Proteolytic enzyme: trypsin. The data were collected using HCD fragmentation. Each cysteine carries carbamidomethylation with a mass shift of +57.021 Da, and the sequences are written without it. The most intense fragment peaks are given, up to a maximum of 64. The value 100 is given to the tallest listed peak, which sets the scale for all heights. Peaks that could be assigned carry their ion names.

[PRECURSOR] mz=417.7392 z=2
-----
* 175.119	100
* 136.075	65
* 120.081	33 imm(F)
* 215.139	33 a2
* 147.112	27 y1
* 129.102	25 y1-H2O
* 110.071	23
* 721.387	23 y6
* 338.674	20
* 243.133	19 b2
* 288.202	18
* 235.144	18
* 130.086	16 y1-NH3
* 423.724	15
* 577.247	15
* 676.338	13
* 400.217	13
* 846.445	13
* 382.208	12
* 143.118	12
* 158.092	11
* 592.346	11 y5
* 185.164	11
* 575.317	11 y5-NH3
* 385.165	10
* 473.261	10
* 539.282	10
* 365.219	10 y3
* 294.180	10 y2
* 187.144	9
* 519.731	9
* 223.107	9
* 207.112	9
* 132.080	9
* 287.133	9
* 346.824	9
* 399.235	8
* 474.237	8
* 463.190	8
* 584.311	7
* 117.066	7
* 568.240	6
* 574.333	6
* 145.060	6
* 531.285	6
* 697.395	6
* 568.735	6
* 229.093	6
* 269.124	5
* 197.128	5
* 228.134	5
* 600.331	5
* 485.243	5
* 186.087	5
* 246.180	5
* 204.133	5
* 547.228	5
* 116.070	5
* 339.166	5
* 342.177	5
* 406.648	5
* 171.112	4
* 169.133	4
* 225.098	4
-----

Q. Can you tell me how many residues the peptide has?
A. Peptide length = 7 residues.

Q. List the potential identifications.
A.
1. IEQVAFK (98%)

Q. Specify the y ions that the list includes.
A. y1, y2, y3, y5 and y6.

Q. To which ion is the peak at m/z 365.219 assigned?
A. m/z 365.219 is labelled y3, which refers to the last 3 residues (AFK), charge 1+.